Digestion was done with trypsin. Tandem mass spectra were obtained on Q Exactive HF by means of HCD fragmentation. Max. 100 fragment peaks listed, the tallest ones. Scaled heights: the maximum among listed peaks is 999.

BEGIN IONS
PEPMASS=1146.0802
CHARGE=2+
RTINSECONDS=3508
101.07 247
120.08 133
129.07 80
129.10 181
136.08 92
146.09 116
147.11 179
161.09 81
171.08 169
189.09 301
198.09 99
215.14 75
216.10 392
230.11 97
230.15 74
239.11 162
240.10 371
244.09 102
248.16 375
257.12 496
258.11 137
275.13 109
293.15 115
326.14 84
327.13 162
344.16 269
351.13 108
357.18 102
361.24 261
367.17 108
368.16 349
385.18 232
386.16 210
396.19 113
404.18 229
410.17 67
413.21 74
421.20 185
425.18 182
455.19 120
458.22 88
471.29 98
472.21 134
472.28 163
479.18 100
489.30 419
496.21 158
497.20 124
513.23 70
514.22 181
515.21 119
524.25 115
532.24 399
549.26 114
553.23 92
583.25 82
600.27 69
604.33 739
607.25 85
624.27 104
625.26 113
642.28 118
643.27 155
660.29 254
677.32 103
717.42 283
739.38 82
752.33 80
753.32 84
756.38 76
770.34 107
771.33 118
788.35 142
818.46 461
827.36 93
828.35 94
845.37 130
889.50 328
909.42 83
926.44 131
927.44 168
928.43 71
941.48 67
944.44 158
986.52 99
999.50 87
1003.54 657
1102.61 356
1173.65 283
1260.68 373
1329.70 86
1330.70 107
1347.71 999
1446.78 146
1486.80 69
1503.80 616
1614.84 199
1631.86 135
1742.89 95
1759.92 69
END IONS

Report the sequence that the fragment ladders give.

Precursor (2+) at m/z 1146.0802: neutral mass 2290.146 Da.

y series, read from the C-terminus, beginning at water plus a proton (19.018):
y1 147.11: +128.09 = K
y2 248.16: +101.05 = T
y3 361.24: +113.08 = L/I
y4 489.30: +128.06 = Q
y5 604.33: +115.03 = D
y6 717.42: +113.09 = L/I
y7 818.46: +101.04 = T
y8 889.50: +71.04 = A
y9 1003.54: +114.04 = N
y10 1102.61: +99.07 = V
y11 1173.65: +71.04 = A
y12 1260.68: +87.03 = S
y13 1347.71: +87.03 = S
y14 1446.78: +99.07 = V
y15 1503.80: +57.02 = G
y16 1631.86: +128.06 = Q
y17 1759.92: +128.06 = Q
Last y ion to whole peptide (MH+): 531.23 = an unread stretch

b ladder, starting at 1.007 for a proton, read from the N-terminus:
b2 189.09: +188.08 = maybe S + T; order not shown
b4 404.18: +215.09 = maybe N + T, or Q + S; order not shown
b5 532.24: +128.06 = Q
b6 660.29: +128.05 = Q
b7 788.35: +128.06 = Q
b8 845.37: +57.02 = G
b9 944.44: +99.07 = V

Partial sequence: <188.08><215.09>QQQGVSSAVNATLDQLTK. Any L could be I.

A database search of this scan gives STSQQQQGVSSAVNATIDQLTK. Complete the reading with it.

188.08: ST, 188.080 by calculation
215.09: SQ, 215.091 by calculation
Its calculated mass is 2290.140 Da, and the precursor gives 2290.146.

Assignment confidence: 0.99
Peak annotations: y(13) 1347.71; y(5) 604.33; y(9) 1003.54; y(15) 1503.80; int(QQ) 257.12; y(7) 818.46; y(4) 489.30; b(5) 532.24; int(SQ) 216.10; y(2) 248.16; y(12) 1260.68; y(10) 1102.61; y(8) 889.50; b(2) 189.09; y(6) 717.42; y(11) 1173.65; int(SQQ) 344.16; y(3) 361.24; b(6) 660.29; immonium Q 101.07; int(QQQ) 385.18; b(4) 404.18; b(4)-H2O 386.16; y(16)-NH3 1614.84; y(1)-H2O 129.10; b(5)-H2O 514.22; y(1) 147.11; b(2)-H2O 171.08; y(4)-NH3 472.28; b(9) 944.44; b(6)-NH3 643.27; y(14) 1446.78; b(7) 788.35; b(3)-H2O 258.11; y(16) 1631.86; int(SQQQ) 472.21; b(9)-H2O 926.44; b(8) 845.37; b(5)-NH3 515.21; b(6)-H2O 642.28; b(7)-NH3 771.33; y(13)-H2O isotope 1330.70; b(7)-H2O 770.34; int(DQ) 244.09; int(IDQ) 357.18; y(9)-NH3 986.52; int(SQ-H2O) 198.09; y(4)-H2O 471.29; y(17)-NH3 1742.89; b(8)-NH3 828.35; b(8)-H2O 827.36; int(TIDQ) 458.22; y(13)-H2O 1329.70; int(SQQ-H2O) 326.14; a(2) 161.09; int(TI) 215.14; int(QQGV) 413.21; y(2)-H2O 230.15; y(17) 1759.92